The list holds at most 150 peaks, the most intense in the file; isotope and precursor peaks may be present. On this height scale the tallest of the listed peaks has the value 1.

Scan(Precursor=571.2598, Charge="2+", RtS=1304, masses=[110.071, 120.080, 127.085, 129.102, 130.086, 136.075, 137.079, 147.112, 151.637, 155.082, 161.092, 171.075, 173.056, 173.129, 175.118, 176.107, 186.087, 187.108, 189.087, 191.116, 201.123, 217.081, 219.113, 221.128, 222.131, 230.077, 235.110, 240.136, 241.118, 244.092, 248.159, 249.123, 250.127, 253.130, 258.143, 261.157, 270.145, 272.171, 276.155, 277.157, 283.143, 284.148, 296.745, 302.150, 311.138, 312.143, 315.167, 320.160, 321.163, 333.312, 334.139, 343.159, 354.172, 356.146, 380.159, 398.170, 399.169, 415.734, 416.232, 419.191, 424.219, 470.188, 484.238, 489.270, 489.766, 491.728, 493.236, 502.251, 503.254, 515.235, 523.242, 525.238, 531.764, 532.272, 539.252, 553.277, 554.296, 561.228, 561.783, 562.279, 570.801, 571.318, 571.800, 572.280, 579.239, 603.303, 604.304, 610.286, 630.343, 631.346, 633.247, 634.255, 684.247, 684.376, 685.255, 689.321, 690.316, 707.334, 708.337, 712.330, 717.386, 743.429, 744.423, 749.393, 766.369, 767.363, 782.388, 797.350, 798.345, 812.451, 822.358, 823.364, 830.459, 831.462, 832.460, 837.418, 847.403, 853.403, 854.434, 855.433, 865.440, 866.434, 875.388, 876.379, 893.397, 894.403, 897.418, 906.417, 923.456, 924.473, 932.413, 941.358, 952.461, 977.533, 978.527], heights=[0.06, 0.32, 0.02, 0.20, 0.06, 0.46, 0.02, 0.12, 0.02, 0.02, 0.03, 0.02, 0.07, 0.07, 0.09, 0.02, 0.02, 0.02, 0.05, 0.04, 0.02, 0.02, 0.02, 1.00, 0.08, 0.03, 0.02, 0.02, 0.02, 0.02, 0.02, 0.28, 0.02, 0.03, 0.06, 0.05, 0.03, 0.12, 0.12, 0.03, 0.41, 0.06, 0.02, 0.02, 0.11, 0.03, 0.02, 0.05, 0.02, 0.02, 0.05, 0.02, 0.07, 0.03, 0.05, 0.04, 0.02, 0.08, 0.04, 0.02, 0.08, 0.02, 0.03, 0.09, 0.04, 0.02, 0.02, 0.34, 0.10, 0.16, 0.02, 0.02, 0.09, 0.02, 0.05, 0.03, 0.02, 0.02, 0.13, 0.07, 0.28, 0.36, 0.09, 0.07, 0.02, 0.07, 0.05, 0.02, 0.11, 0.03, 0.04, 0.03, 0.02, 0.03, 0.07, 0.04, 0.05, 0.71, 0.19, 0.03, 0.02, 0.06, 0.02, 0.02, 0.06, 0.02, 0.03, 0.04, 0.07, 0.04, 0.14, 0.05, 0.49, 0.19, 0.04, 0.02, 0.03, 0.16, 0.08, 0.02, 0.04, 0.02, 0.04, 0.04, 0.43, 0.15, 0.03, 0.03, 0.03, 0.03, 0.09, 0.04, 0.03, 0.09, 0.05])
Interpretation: TFADPADYNK
Conf.: very high
Modifications: none; Chemical formula: C51H72N12O18; Share of listed intensity explained: 43%; Backbone bonds with an ion: 8 of 9; Protein match: Aconitate hydratase, mitochondrial (ACO2, Q99798); Protein positions: 708-717; Termini: one end was not made by the enzyme
What each peak is: 120.08: imm F | 129.10: y1-H2O | 130.09: y1-NH3 | 136.08: imm Y | 137.08: imm Y isotope | 147.11: y1 | 191.12: internal-FA-CO | 219.11: internal-FA | 221.13: a2 | 222.13: a2 isotope | 249.12: b2 | 250.13: b2 isotope | 261.16: y2 | 302.15: b3-H2O | 320.16: b3 | 321.16: b3 isotope | 334.14: internal-FAD | 354.17: y6++ | 424.22: y3 | 539.25: y4 | 561.23: internal-PADYN | 610.29: y5 | 689.32: y6-H2O | 690.32: y6-NH3 | 707.33: y6 | 708.34: y6 isotope | 822.36: y7 | 823.36: y7 isotope | 875.39: y8-H2O | 876.38: y8-NH3 | 893.40: y8 | 894.40: y8 isotope

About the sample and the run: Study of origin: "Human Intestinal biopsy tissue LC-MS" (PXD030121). The sample analysed here came from Homo sapiens. Conditions of this sample: material: colon biopsy tissue; clinical group: severe ulcerative colitis; treatment: none (no infliximab history). Digest: trypsin. Fragmentation: HCD; instrument: Orbitrap Exploris 480.